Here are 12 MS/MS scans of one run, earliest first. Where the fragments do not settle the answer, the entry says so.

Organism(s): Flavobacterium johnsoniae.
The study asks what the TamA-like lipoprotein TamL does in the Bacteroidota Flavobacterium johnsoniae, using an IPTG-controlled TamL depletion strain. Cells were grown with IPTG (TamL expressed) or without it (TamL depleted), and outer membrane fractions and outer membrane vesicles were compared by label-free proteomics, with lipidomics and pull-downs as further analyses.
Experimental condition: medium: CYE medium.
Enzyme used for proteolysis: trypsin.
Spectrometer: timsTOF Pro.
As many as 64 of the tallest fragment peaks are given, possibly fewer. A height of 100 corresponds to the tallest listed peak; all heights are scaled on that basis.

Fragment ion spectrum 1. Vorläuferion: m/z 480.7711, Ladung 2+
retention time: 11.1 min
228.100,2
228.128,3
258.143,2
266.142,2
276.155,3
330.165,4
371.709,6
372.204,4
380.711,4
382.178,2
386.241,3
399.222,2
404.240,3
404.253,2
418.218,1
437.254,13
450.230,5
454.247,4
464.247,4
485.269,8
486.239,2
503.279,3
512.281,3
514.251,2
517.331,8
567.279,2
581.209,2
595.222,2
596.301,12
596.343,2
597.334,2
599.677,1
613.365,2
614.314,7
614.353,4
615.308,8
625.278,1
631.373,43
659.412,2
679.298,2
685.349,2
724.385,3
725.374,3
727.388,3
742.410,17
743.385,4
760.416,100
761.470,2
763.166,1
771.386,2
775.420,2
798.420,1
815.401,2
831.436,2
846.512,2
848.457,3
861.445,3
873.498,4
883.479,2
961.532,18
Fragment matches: 631.373 -> y6; 760.416 -> y7 +E; 380.711 -> y7²⁺; 873.498 -> y8 +I; 437.254 -> y8²⁺; 330.165 -> b3 +SIE; 613.365 -> y6-H2O; 614.353 -> y6-NH3; 742.410 -> y7-H2O; 743.385 -> y7-NH3; 371.709 -> y7-H2O²⁺
Likeliest peptide: SIEEGKGIK 0.50; else another sequence or form 0.50

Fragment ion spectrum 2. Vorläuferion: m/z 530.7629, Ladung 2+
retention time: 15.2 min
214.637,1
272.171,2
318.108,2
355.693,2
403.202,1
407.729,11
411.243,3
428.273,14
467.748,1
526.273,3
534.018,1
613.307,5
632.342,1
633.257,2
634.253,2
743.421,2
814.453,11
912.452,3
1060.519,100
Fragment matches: no ion series assigned
Likeliest peptide: unknown

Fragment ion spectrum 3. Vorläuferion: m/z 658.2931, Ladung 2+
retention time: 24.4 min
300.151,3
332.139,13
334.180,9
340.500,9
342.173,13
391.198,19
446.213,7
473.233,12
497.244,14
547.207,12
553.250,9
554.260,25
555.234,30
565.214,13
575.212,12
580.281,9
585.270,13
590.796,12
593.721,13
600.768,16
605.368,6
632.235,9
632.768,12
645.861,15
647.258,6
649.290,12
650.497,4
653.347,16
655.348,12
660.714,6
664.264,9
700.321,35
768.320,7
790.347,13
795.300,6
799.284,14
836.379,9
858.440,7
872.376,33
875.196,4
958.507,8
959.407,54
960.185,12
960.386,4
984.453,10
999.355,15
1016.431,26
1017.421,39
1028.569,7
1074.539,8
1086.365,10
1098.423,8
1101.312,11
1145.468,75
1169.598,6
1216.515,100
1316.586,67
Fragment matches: no ion series assigned
Likeliest peptide: none found

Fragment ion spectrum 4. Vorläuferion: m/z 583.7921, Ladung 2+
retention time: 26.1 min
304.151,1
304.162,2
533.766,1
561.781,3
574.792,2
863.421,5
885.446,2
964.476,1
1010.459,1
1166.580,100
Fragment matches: no ion series assigned
Likeliest peptide: no reliable match

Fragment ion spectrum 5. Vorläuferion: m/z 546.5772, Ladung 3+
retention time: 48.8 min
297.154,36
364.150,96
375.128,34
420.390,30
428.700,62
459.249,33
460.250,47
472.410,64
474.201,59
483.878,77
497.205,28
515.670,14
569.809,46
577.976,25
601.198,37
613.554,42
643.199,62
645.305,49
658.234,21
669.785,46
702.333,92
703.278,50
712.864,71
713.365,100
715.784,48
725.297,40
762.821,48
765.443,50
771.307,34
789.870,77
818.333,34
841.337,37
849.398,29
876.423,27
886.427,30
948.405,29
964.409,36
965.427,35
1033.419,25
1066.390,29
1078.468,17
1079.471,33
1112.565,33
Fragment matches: no ion series assigned
Likeliest peptide: unassigned

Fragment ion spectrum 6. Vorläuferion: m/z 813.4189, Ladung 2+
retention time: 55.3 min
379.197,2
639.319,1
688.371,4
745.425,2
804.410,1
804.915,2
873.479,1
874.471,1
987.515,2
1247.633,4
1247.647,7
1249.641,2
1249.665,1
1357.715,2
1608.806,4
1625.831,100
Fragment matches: 639.319 -> y5; 873.479 -> b7; 987.515 -> b8 +N; 804.410 -> parent-H2O²⁺; 804.915 -> parent-NH3²⁺; 1625.831 -> parent
Likeliest peptide: QKDYKPLNYDSVR 0.55; else another sequence or form 0.45

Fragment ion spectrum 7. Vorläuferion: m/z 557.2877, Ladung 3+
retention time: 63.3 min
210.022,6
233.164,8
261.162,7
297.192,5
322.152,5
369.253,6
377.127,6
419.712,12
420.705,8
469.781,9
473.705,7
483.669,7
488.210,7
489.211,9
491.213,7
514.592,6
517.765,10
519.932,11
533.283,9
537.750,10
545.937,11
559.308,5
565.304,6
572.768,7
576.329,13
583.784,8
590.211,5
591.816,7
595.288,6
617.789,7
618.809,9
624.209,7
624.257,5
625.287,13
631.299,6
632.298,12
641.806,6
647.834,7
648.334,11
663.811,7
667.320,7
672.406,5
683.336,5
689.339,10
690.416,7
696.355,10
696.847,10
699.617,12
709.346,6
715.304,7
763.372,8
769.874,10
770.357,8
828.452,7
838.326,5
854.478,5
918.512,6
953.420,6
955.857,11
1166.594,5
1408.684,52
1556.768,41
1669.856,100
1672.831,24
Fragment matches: no ion series assigned
Likeliest peptide: unassigned

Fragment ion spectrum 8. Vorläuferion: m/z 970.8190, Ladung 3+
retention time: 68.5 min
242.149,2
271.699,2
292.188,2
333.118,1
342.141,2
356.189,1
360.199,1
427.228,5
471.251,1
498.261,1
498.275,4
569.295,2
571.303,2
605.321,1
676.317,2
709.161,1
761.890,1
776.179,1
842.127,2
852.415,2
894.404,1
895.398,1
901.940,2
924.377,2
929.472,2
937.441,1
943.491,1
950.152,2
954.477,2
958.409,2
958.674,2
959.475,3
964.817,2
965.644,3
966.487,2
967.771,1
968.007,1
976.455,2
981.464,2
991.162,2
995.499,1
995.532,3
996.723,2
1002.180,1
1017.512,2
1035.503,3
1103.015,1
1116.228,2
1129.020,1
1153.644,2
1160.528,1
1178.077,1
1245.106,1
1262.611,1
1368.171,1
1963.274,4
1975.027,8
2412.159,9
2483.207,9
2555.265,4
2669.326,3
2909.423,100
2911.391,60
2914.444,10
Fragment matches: no ion series assigned
Likeliest peptide: not identified

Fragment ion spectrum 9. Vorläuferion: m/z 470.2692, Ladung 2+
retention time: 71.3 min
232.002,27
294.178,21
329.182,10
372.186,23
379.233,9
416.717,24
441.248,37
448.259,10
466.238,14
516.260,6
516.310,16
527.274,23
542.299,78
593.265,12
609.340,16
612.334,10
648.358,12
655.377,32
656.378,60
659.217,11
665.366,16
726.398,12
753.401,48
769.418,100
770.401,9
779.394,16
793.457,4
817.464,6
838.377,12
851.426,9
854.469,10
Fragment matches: no ion series assigned
Likeliest peptide: no peptide assigned

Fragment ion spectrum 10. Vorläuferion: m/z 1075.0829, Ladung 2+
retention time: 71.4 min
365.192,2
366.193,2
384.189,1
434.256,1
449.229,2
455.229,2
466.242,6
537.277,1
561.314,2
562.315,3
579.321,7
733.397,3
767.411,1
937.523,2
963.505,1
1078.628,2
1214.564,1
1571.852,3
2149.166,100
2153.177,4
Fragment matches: no ion series assigned
Likeliest peptide: no peptide assigned

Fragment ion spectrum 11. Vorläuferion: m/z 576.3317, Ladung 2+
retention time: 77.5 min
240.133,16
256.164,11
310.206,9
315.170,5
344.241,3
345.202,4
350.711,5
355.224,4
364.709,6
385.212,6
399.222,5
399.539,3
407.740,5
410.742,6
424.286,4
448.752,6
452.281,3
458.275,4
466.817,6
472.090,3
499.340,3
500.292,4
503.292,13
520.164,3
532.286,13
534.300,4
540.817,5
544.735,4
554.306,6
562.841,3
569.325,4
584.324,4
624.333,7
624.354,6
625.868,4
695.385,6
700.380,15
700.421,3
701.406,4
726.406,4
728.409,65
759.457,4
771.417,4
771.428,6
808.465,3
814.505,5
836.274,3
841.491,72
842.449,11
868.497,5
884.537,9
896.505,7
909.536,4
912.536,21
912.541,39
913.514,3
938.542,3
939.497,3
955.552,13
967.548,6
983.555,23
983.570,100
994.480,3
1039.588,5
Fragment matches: no ion series assigned
Likeliest peptide: no reliable match

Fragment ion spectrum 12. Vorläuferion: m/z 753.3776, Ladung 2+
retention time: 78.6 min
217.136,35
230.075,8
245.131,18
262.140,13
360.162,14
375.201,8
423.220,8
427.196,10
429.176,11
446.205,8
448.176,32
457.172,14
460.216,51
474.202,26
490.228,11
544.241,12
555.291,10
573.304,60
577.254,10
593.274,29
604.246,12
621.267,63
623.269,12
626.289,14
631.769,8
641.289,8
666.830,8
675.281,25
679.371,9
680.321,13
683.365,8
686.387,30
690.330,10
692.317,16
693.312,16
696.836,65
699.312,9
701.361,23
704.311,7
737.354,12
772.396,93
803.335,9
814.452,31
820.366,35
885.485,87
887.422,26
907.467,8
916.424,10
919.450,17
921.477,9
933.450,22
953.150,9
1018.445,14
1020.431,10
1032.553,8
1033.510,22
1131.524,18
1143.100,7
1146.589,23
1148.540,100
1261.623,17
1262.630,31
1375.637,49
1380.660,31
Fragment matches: no ion series assigned
Likeliest peptide: no reliable match